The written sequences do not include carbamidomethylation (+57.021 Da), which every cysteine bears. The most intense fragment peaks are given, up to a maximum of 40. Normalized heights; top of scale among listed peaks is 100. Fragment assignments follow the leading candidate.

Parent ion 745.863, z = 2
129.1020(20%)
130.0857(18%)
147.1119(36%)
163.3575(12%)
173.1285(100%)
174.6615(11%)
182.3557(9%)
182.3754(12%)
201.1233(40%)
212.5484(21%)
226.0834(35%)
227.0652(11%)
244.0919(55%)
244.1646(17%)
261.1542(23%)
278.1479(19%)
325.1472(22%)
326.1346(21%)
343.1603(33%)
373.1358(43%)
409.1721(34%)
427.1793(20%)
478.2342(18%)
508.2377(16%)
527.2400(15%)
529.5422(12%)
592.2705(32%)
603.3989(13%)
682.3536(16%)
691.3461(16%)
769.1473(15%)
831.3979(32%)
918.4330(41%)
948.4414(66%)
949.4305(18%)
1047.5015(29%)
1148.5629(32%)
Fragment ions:
mz,ion
147.1119,y1 +K
278.1479,y2 +M
478.2342,y4 +EA
592.2705,y5 +N
691.3461,y6 +V
948.4414,y8 +EQ
1047.5015,y9 +V
1148.5629,y10 +T
244.0919,b2 +QD
343.1603,b3 +V
129.1020,y1-H2O
130.0857,y1-NH3
226.0834,b2-H2O
227.0652,b2-NH3
325.1472,b3-H2O
326.1346,b3-NH3
427.1793,b4-NH3
173.1285,internal-VT-CO
201.1233,internal-VT
Match: QDVTVEQVNEAMK
Confidence: 99%
Elemental formula: C61H103N17O24S
Monoisotopic mass: 1489.7083 Da
Explained intensity: 63%
Bonds covered: 9 of 12
Neutral mass: 1489.711 Da
Order not shown by the fragments: Q1-D2, E6-Q7, E10-A11

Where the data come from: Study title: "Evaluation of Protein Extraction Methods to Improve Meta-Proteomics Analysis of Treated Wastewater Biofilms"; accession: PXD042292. Cleaved with trypsin. The spectra were recorded on Q Exactive HF.